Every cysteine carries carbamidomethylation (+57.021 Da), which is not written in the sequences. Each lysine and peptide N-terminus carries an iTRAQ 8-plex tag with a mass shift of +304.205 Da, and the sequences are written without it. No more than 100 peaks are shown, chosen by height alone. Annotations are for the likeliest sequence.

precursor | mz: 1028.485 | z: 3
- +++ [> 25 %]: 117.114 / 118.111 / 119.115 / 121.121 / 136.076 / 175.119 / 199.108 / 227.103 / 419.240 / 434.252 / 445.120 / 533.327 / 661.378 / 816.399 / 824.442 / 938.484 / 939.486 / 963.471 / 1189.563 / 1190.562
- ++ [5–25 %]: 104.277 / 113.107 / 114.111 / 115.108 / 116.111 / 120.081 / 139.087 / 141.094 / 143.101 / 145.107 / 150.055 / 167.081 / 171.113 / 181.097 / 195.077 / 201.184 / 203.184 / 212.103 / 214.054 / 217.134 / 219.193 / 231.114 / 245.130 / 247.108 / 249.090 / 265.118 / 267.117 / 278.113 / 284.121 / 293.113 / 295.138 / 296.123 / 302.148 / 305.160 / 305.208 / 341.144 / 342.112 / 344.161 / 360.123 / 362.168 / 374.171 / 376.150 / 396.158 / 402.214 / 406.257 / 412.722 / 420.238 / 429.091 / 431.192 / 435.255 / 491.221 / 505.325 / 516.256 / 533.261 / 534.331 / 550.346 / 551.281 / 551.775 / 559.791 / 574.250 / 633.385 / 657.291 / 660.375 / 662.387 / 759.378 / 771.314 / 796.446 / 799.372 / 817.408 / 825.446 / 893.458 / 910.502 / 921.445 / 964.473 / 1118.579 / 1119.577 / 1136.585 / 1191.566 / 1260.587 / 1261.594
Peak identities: 938.484 b5, 661.378 b3, 434.252 b1, 136.076 Imm-Y, 533.327 b2, 1189.563 y10, 1190.562 y10 isotope, 227.103 int(PE), 939.486 b5 isotope, 199.108 int(PT), 824.442 b4, 419.240 y3, 117.114 reporter ion, 121.121 reporter ion, 963.471 y8, 118.111 reporter ion, 816.399 y7, 119.115 reporter ion, 175.119 y1, 402.214 y3-NH3, 181.097 int(PT-H2O), 114.111 reporter ion, 115.108 reporter ion, 116.111 reporter ion, 964.473 y8 isotope, 249.090 int(TM(+15.99)), 171.113 int(PT-CO), 420.238 y3 isotope, 113.107 reporter ion, 662.387 b3 isotope, 278.113 int(YN), 759.378 y6, 825.446 b4 isotope, 341.144 int(PEN), 516.256 y4-NH3, 817.408 y7 isotope, 1118.579 b7-H2O, 796.446 a4, 435.255 b1 isotope, 406.257 a1, 431.192 int(PEFG), 633.385 a3, 217.134 int(PF-CO), 305.160 y2-NH3, 344.161 int(PTY-H2O), 1119.577 b7-H2O isotope, 1136.585 b7, 396.158 int(TM(+15.99)F), 505.325 a2, 491.221 int(PTYE), 293.113 int(YE), 1191.566 y10 2nd isotope, 265.118 int(TY), 1260.587 y11, 305.208 intact tag, 212.103 int(NP), 374.171 int(PEF), 657.291 int(PEFGPE), 910.502 a5, 534.331 b2 isotope, 362.168 int(PTY), 799.372 y7-NH3, 1261.594 y11 isotope, 302.148 int(FGP), 921.445 b5-NH3, 245.130 int(PF), 284.121 int(GPE), 247.108 int(TY-H2O)
Assignment: EVQYNPTYETM(+15.99)FAPEFGPENPFR
Assignment confidence: 99%
Alternatives: n/a
PTMs: oxidation on M11 | Formula: C134[13C]7H199N32[15N]O43S | Theoretical neutral mass: 3082.4325 Da | Backbone bonds with an ion: 13 of 22 | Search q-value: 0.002 | From protein: Pre-mRNA-processing factor 17 (Cdc40, B2RYC1) | Residues: 78-100 | Observed mass: 3082.433 Da | Order not shown by the fragments: P6-T7, Y8-F12, P14-E15, P18-N20, P21-F22

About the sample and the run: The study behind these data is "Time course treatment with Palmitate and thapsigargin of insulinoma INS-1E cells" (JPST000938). Sample source (organism): Rattus rattus. Conditions of this sample: material: INS-1E insulinoma cells; strain: INS-1E. Digestion of the proteins employed trypsin. Setup: LTQ Orbitrap Velos, HCD.